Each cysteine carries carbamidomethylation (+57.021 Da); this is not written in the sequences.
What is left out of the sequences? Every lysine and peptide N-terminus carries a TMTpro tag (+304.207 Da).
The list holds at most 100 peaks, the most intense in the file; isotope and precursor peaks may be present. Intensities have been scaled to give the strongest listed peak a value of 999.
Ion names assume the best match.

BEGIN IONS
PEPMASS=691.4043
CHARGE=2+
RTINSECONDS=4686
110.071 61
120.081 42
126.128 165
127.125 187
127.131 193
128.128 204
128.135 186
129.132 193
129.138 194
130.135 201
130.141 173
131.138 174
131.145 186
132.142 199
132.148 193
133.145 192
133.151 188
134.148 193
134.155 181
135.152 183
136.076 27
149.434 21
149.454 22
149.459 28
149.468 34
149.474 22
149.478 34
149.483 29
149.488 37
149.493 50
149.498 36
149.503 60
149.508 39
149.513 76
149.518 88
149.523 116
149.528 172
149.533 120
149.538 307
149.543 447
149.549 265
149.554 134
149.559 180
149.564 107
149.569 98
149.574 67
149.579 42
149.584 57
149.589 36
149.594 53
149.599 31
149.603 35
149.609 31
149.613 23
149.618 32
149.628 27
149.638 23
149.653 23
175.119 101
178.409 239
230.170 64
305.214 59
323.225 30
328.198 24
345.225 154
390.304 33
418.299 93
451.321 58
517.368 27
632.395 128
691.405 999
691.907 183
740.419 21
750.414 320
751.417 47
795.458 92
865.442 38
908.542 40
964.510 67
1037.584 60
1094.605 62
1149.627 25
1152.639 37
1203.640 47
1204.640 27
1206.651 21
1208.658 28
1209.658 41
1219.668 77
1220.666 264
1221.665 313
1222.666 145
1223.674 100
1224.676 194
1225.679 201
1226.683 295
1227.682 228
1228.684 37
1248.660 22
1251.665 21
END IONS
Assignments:
175.119 → y1+
345.225 → y3+
750.414 → y6+
865.442 → y7+
964.510 → y8+
418.299 → b1+
517.368 → b2+
632.395 → b3+
795.458 → b4+
908.542 → b5+
1037.584 → b6+
1094.605 → b7+
328.198 → y3-NH3+
390.304 → a1+
691.405 → parent++
136.076 → imm(Y)
305.214 → whole tag
126.128 → reporter ion
127.125 → reporter ion
127.131 → reporter ion
128.128 → reporter ion
128.135 → reporter ion
129.132 → reporter ion
129.138 → reporter ion
130.135 → reporter ion
130.141 → reporter ion
131.138 → reporter ion
131.145 → reporter ion
132.142 → reporter ion
132.148 → reporter ion
133.145 → reporter ion
133.151 → reporter ion
134.148 → reporter ion
134.155 → reporter ion
135.152 → reporter ion
691.907 → parent++ iso1
751.417 → y6+ iso1
Putative peptide: LVDYLEGIR
Chance of being right: 99%
Formula: C57[13C]7H105N13[15N]2O18 | Precursor mass error: +0.2 ppm | Backbone bonds with an ion: 8 of 8 | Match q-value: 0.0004 | Species: Homo sapiens | Observed mass: 1380.794 Da | Stretches of unproven order: none

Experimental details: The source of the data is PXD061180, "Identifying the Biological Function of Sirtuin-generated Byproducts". The origin of the sample is Homo sapiens. Cleavage enzyme: trypsin. MS/MS on Orbitrap Fusion Lumos, fragmentation by HCD.